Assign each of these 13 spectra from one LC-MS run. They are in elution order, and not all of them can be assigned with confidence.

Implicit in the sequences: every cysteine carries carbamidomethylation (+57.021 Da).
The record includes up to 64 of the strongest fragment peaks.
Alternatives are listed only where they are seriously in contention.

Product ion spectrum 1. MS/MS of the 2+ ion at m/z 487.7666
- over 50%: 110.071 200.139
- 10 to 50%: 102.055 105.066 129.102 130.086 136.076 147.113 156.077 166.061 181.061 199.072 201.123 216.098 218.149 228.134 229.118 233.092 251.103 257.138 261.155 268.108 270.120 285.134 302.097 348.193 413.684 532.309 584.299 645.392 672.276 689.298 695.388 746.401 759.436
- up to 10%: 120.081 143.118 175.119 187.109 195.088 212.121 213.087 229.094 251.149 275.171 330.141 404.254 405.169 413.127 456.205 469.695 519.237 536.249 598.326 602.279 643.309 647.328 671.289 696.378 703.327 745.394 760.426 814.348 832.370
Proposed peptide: SQNIQSVAK
Probability: 0.90
Runners-up: none
PTMs: none
Interpreted peaks:
200.139 y2-H2O
759.436 y7
216.098 b2
129.102 y1-H2O
147.113 y1
201.123 y2-NH3
130.086 y1-NH3
218.149 y2
645.392 y6
532.309 y5
199.072 b2-NH3
404.254 y4
330.141 b3

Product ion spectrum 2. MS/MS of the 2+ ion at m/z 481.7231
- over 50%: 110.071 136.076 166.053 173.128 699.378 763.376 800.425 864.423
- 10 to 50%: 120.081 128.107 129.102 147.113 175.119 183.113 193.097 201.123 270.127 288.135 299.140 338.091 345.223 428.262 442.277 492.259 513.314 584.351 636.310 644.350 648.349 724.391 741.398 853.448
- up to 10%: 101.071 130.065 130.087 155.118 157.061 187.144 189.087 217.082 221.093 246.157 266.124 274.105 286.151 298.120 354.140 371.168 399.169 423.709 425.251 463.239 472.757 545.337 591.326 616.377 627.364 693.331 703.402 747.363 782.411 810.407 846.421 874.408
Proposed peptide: none found

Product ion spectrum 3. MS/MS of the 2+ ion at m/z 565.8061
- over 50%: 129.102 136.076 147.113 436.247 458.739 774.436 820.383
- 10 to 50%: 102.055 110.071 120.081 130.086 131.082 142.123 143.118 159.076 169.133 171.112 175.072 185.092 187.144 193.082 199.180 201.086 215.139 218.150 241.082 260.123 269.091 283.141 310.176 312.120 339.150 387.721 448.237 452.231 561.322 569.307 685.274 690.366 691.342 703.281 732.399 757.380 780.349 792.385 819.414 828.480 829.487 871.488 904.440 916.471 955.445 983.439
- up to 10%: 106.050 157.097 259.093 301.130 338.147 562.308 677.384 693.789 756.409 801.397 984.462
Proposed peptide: SATPPSSITAAK
Probability: 0.85
Runners-up: none
PTMs: none
Interpreted peaks:
129.102 y1-H2O
436.247 y9++
147.113 y1
774.436 y8
871.488 y9
130.086 y1-NH3
218.150 y2
387.721 y8++
159.076 b2
260.123 b3
131.082 a2
677.384 y7

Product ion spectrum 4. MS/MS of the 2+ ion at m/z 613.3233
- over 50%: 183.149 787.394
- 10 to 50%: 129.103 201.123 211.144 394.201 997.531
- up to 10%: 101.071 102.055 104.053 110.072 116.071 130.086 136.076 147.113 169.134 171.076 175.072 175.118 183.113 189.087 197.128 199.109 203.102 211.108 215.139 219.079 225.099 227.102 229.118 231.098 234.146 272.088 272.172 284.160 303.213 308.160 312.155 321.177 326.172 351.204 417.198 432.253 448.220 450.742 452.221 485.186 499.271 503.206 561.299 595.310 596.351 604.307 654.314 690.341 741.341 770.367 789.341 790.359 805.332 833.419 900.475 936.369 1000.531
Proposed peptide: unknown

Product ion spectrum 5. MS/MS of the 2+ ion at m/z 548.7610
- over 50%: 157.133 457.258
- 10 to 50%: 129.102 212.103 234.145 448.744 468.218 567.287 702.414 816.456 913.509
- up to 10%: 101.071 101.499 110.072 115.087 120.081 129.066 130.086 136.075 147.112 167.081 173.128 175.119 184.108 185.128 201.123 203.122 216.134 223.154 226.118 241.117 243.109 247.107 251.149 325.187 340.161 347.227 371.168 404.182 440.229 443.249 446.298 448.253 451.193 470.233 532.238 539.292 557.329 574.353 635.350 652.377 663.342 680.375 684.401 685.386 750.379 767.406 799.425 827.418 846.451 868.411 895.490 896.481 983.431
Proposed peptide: IDDLNESYK
Probability: 0.55
Runners-up: IM[+15.9949]ESGSELSK, 0.05
The evidence is split between these peptides.
Interpreted peaks, assuming the first:
129.102 y1-H2O
147.112 y1
130.086 y1-NH3
983.431 y8
136.075 Imm-Y
201.123 a2
868.411 y7

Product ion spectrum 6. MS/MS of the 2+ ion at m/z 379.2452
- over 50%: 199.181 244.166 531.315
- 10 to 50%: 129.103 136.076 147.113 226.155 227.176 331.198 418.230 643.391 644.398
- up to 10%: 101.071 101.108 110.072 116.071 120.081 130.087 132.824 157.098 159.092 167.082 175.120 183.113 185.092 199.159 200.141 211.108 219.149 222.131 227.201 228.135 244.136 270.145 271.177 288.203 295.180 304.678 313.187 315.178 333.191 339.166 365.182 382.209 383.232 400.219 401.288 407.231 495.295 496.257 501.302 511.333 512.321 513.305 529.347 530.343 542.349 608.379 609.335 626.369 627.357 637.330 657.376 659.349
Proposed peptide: LLLSSPK
Probability: 0.95
Runners-up: none
PTMs: none
Interpreted peaks:
531.315 y5
199.181 a2
244.166 y2
644.398 y6
227.176 b2
418.230 y4
331.198 y3
129.103 y1-H2O
226.155 y2-H2O
147.113 y1
513.305 y5-H2O
130.087 y1-NH3
167.082 internal SP-H2O
313.187 y3-H2O
185.092 internal SP
400.219 y4-H2O
157.098 internal SP-CO
101.108 Imm-K

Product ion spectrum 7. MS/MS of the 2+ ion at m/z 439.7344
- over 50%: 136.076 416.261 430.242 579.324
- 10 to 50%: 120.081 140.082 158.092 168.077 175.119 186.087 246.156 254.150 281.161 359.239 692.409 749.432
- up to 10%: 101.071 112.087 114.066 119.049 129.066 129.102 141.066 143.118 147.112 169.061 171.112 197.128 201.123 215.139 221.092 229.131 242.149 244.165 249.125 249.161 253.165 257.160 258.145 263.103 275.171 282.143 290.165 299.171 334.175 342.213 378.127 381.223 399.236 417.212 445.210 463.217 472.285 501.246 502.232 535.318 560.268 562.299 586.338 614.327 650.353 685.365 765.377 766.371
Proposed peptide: no peptide assigned

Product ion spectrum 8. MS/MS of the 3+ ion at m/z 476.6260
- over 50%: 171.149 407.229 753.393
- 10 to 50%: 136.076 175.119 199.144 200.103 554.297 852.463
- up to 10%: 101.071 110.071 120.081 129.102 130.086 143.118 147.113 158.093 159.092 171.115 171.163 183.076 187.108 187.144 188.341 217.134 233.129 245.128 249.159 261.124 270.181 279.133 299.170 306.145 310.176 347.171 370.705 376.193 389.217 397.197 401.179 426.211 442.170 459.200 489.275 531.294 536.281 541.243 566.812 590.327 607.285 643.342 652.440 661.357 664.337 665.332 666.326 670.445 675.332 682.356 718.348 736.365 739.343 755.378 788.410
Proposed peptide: unidentified
A peptide near this m/z would explain some peaks: VVAQFPYK [z=2] - y1 147.113, b2 199.144, b3 270.181, y2 310.176, y3 407.229, y4 554.297, y5 682.356, y6 753.393, y7 852.463

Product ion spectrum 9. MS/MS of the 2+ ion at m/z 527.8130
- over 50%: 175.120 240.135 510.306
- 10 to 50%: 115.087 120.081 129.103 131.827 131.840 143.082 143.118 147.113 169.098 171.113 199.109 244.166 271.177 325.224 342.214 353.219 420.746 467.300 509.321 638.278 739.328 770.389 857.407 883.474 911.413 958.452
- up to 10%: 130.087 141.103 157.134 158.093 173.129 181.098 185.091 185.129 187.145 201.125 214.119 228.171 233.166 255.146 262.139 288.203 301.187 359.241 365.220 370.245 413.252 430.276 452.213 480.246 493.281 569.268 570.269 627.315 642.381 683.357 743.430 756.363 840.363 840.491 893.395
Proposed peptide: LTPTIIDGPK
Probability: 0.85
Runners-up: none
PTMs: none
Interpreted peaks:
420.746 y8++
147.113 y1
244.166 y2
129.103 y1-H2O
840.491 y8
743.430 y7
301.187 y3
187.145 a2
642.381 y6
130.087 y1-NH3

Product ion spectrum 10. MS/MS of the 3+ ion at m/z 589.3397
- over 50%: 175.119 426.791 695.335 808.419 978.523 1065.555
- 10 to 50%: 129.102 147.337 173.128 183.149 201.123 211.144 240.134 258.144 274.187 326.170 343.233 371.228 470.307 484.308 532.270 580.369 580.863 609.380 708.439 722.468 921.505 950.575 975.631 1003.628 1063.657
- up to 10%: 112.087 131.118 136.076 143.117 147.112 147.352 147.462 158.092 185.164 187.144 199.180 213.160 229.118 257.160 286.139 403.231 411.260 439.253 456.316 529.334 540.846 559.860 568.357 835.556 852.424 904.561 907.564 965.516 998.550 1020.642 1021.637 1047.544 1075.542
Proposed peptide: none found

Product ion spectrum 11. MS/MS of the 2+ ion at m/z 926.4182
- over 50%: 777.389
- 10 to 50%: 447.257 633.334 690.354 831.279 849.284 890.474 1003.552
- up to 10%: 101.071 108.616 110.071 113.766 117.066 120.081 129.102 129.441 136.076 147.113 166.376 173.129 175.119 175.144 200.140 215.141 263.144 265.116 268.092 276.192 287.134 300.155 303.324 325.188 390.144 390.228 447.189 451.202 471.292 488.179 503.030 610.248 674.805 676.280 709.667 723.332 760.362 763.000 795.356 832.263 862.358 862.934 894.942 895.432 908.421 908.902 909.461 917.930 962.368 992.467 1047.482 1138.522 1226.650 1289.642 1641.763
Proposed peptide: unidentified

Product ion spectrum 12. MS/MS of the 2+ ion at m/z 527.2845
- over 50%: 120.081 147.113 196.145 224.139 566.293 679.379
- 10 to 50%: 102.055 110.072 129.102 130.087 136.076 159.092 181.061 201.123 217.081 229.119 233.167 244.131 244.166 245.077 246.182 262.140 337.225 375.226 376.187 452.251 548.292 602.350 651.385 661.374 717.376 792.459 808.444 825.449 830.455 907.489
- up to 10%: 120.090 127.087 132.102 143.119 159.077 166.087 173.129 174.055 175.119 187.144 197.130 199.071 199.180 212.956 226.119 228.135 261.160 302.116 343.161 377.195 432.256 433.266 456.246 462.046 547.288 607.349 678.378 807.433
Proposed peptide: DLFALSYPK
Probability: 0.65
Runners-up: none
Interpreted peaks:
120.081 Imm-F
147.113 y1
201.123 a2
129.102 y1-H2O
130.087 y1-NH3
136.076 Imm-Y
244.166 y2
825.449 y7
229.119 b2
376.187 b3
678.378 y6
607.349 y5
807.433 y7-H2O

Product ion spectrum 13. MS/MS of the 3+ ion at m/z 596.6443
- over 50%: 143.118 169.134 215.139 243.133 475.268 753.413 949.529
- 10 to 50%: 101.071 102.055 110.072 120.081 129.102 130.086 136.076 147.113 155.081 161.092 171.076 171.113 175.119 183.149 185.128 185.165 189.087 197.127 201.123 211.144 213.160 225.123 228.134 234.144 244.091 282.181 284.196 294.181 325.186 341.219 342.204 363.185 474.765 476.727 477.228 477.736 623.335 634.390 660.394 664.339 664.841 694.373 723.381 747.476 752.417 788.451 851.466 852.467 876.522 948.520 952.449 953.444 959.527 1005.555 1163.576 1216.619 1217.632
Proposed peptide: [-17.0265]-QKTEELQNEAINLFK
Probability: 0.25
Runners-up: none
Interpreted peaks:
120.081 Imm-F
474.765 y8++
147.113 y1
129.102 y1-H2O
948.520 y8
102.055 Imm-E
634.390 y5
101.071 Imm-Q
130.086 y1-NH3
477.736 b8++
294.181 y2

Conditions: Digestion was done with trypsin. Note that fragmentation was by HCD.